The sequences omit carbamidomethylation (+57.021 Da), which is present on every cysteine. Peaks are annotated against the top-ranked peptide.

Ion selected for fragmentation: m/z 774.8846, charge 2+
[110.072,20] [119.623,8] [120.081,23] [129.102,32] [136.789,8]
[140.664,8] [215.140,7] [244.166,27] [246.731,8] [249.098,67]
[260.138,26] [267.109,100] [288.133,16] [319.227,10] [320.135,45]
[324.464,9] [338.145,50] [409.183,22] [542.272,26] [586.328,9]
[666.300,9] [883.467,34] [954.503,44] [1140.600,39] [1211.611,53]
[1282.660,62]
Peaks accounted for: y4+ at 542.272, y7+ +ILD at 883.467, y8+ +A at 954.503, y10+ +AW at 1211.611, y11+ +A at 1282.660, b2+ +EH at 267.109, b3+ +A at 338.145, b4+ +A at 409.183, b6+ +WA at 666.300, b2-H2O+ at 249.098, b3-H2O+ at 320.135, H immonium at 110.072, F immonium at 120.081
Matches:
#1 EHAAWAILDYGFR: confident
Molecular formula: C73H101N19O19
Mass error: +1.6 ppm
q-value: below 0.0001
Source protein: 3-isopropylmalate dehydratase (leuD1, A0A060HHD4)
Organism: Nitrososphaera viennensis
Measured neutral mass: 1547.755 Da

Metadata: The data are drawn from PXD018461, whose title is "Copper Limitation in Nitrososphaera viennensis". Sample from Nitrososphaera viennensis EN76. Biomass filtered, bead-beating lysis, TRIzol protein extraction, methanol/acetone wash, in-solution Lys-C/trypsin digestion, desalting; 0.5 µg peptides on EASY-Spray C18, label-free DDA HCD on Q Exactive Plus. Recorded for this sample: strain: EN76; material: cells; treatment: copper limitation (TETA chelator); time: 13 days; extract: TRIzol protein extract. The digesting enzyme was trypsin. Analysis was carried out on Q Exactive Plus. The software merged each recognised isotope cluster into one peak at charge 1.